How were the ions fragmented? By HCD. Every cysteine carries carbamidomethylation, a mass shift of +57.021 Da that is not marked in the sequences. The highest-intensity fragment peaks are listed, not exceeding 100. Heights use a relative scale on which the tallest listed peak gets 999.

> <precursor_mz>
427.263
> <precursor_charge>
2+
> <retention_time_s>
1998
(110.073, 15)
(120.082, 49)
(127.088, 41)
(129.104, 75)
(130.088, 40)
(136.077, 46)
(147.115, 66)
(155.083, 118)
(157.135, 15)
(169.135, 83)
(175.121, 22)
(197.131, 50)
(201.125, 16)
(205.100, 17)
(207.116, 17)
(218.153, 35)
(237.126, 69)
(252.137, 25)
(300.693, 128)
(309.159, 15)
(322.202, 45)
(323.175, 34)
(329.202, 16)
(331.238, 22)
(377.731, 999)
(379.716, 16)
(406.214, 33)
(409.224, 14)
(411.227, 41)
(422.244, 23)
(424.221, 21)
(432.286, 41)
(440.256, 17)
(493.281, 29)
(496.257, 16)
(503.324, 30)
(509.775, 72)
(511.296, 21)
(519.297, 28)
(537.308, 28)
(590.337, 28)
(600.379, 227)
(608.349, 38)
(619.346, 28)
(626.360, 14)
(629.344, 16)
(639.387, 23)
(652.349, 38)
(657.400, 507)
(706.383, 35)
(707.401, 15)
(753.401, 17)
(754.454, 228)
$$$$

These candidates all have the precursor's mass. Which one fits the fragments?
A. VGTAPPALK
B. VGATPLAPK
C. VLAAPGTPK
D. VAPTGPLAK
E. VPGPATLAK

It is E, VPGPATLAK.

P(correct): 99%
Ion assignments: 127.09 int(PG-CO); 129.10 y1-H2O; 130.09 y1-NH3; 147.12 y1; 155.08 int(PG); 169.14 a2; 197.13 b2; 201.13 y2-NH3; 218.15 y2; 252.14 int(PGP); 300.69 y6^2; 323.18 int(PGPA); 329.20 y7^2; 331.24 y3; 377.73 y8^2; 422.24 b5; 424.22 int(PGPAT); 432.29 y4; 503.32 y5; 537.31 int(PGPATL); 600.38 y6; 639.39 y7-H2O; 657.40 y7; 754.45 y8